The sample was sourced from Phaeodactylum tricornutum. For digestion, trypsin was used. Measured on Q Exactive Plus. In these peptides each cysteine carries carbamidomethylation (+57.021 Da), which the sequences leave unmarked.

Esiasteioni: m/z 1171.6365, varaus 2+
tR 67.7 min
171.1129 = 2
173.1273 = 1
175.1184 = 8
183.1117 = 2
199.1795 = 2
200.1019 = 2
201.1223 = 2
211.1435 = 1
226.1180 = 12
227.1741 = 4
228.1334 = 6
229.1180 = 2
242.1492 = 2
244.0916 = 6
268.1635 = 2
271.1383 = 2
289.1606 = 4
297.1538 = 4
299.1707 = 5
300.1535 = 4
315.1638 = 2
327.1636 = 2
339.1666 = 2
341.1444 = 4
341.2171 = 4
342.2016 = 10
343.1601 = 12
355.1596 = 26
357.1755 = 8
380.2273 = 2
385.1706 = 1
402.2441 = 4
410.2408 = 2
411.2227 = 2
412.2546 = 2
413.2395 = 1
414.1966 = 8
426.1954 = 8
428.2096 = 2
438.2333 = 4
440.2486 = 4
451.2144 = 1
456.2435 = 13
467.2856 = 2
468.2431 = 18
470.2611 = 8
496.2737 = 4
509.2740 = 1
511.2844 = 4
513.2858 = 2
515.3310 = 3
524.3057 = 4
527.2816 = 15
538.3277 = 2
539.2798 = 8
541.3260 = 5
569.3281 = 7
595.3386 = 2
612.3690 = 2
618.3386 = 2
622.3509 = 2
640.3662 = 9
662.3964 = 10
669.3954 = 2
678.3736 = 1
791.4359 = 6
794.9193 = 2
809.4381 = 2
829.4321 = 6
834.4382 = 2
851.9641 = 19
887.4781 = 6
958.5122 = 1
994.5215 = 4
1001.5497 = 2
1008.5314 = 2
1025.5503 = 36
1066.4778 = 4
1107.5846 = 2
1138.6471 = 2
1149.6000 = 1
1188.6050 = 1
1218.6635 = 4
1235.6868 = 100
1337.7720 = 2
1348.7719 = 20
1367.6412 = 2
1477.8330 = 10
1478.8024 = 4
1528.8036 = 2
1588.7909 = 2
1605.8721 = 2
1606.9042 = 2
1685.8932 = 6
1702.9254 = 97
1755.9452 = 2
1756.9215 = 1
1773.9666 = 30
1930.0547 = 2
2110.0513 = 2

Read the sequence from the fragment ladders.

Precursor neutral mass is 2341.258 Da (m/z 1171.6365, charge state 2+).

The y series is read from the C-terminus and starts from water plus a proton (19.018):
y1 175.1184: +156.1006 = R
y2 289.1606: +114.0422 = N
y3 402.2441: +113.0835 = L/I
y4 515.3310: +113.0869 = L/I
y5 662.3964: +147.0654 = F
y6 791.4359: +129.0395 = E
y8 1025.5503: +234.1144 = a gap, perhaps A + Y, or F + S, or H + P
y9 1138.6471: +113.0968 = L/I
y10 1235.6868: +97.0397 = P
y11 1348.7719: +113.0851 = L/I
y12 1477.8330: +129.0611 = E
y13 1605.8721: +128.0391 = Q
y14 1702.9254: +97.0533 = P
y15 1773.9666: +71.0412 = A
y? 1930.0547: +156.0881 = a gap, perhaps R, or G + V
The gap from the last y ion to the whole peptide (MH+) is 412.21, which corresponds to a gap, left open

Take a proton (1.007) as the start and read the b series from the N-terminus:
b2 227.1741: +226.1668 = tentatively L/I + L/I
b3 342.2016: +115.0275 = D
b4 413.2395: +71.0379 = A
b5 470.2611: +57.0216 = G
b6 569.3281: +99.0670 = V
b7 640.3662: +71.0381 = A
b? 994.5215: +354.1553 = a gap, left open

Result: [226.1668 Da]DAGVAPQELPL[234.1144 Da]EFLLNR, incomplete where a mass is shown. Mass does not tell L from I, so L stands for either.

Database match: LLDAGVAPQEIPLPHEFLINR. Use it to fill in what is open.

226.1668 = LL (calculated 226.168)
234.1144 = PH (calculated 234.112)
Its calculated mass is 2341.279 Da, and the precursor gives 2341.258.

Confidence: very likely
Ion assignments: {"175.1184": "y1", "289.1606": "y2", "402.2441": "y3", "515.3310": "y4", "662.3964": "y5", "791.4359": "y6", "1025.5503": "y8", "1138.6471": "y9", "1235.6868": "y10", "618.3386": "y10^2", "1348.7719": "y11", "1477.8330": "y12", "1605.8721": "y13", "1702.9254": "y14", "851.9641": "y14^2", "1773.9666": "y15", "887.4781": "y15^2", "1930.0547": "y17", "227.1741": "b2", "342.2016": "b3", "413.2395": "b4", "470.2611": "b5", "569.3281": "b6", "640.3662": "b7", "994.5215": "b10", "1008.5314": "y8-NH3", "1218.6635": "y10-NH3", "794.9193": "y13-NH3^2", "1685.8932": "y14-NH3", "1755.9452": "y15-H2O", "1756.9215": "y15-NH3", "622.3509": "b7-H2O", "199.1795": "a2", "612.3690": "a7", "171.1129": "int. VA", "201.1223": "int. LD-CO", "211.1435": "int. IP", "226.1180": "int. PQ", "228.1334": "int. IN", "229.1180": "int. LD", "244.0916": "int. DAG", "268.1635": "int. VAP", "297.1538": "int. APQ", "299.1707": "int. AGVA", "300.1535": "int. LDA", "341.2171": "int. LIN", "343.1601": "int. DAGV", "355.1596": "int. PQE", "357.1755": "int. LDAG", "426.1954": "int. APQE", "468.2431": "int. PQEI"}